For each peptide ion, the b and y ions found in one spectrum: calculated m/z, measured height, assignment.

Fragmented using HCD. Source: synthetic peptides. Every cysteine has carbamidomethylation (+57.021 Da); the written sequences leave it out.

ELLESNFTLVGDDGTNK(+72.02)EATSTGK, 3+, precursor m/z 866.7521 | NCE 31
147.1128	39	y1
204.1343	73	y2
243.1339	99	b2
305.1819	35	y3
347.1743	9	y7(2+)
356.2180	12	b3
392.2140	74	y4
447.2324	28	y8(2+)
485.2606	14	b4
493.2617	70	y5
554.7776	4	y10(2+)
564.2988	60	y6
572.2926	5	b5
686.3356	11	b6
693.3414	100	y7
698.3154	3	y13(2+)
776.3603	10	y15(2+)
832.9023	3	y16(2+)
833.4039	13	b7
893.4575	39	y8
934.4517	22	b8
953.4575	7	b17(2+)
1007.5004	27	y9
1047.5356	30	b9
1053.4973	3	b19(2+)
1108.5481	8	y10
1146.6041	14	b10
1147.5371	6	b21(2+)
1165.5696	26	y11
1203.6256	21	b11
1280.5964	13	y12
1318.6525	3	b12
1395.6234	8	y13
1433.6794	1	b13
1452.6449	40	y14
1551.7133	7	y15
1664.7974	2	y16

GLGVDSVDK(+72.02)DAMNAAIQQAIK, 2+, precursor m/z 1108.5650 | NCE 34
147.1128	78	y1
171.1128	42	b2
228.1343	100	b3
327.2027	26	b4
331.2340	48	y3
442.2296	20	b5
459.2926	29	y4
587.3511	63	y5
700.4352	27	y6
842.5094	34	y8
956.5524	62	y9
1158.6300	46	y11
1273.6569	58	y12
1588.7999	61	y14

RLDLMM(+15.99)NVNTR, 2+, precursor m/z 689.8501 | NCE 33
175.1190	68	y1
270.1924	14	b2
385.2194	100	b3
390.2096	7	y3
489.2780	7	y4
498.3035	11	b4
629.3439	22	b5
776.3793	9	b6
890.4222	62	b7
989.4907	9	b8
994.4808	18	y8
1103.5336	8	b9
1109.5078	6	y9
1222.5918	9	y10

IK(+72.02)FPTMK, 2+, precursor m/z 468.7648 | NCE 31
147.1128	42	y1
278.1533	23	y2
314.2074	52	b2
379.2010	12	y3
412.2227	6	y6(2+)
461.2758	23	b3
476.2537	70	y4
623.3221	100	y5
659.3763	9	b5
823.4382	67	y6

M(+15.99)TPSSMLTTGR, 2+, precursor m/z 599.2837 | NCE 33
175.1190	13	y1
232.1404	2	y2
249.0903	17	b2
333.1881	4	y3
434.2358	12	y4
475.2422	14	y9(2+)
525.7661	1	y10(2+)
547.3198	14	y5
678.3604	10	y6
765.3923	19	y7
852.4244	26	y8
949.4772	100	y9
1050.5248	3	y10

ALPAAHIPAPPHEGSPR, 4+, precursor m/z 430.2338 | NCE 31
175.1190	25	y1
185.1284	16	b2
281.1608	1	b6(2+)
282.1812	3	b3
341.6670	21	y6(2+)
348.8456	12	y10(3+)
386.2292	9	b8(2+)
390.1934	10	y7(2+)
416.2252	15	y4
432.2266	8	y12(3+)
438.7198	100	y8(2+)
455.9056	2	y13(3+)
470.2742	2	b10(2+)
474.2383	4	y9(2+)
479.5846	3	y14(3+)
511.9355	57	y15(3+)
522.7647	19	y10(2+)
545.2678	18	y5
561.3143	1	b6
579.3067	7	y11(2+)
647.8362	2	y12(2+)
680.3621	1	b14(2+)
682.3267	13	y6
683.3547	7	y13(2+)
771.4512	3	b8
779.3795	16	y7
1044.5221	6	y10
1157.6062	1	y11

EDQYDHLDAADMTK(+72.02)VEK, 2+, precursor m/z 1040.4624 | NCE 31
147.1128	67	y1
276.1554	100	y2
373.1354	47	b3
375.2238	62	y3
536.1987	21	b4
575.3399	55	y4
637.2520	12	b11(2+)
646.8237	11	y11(2+)
651.2256	13	b5
676.3876	42	y5
715.3532	28	y12(2+)
788.2845	27	b6
807.4280	59	y6
854.3984	28	y14(2+)
901.3687	65	b7
918.4276	45	y15(2+)
967.4097	13	b16(2+)
993.4921	17	y8
1016.3956	68	b8
1064.5293	72	y9
1087.4327	13	b9
1158.4698	26	b10
1179.5562	41	y10
1273.4967	36	b11
1292.6403	4	y11
1404.5372	15	b12
1429.6991	34	y12
1505.5850	6	b13
1544.7261	32	y13
1705.7010	11	b14
1804.7694	5	b15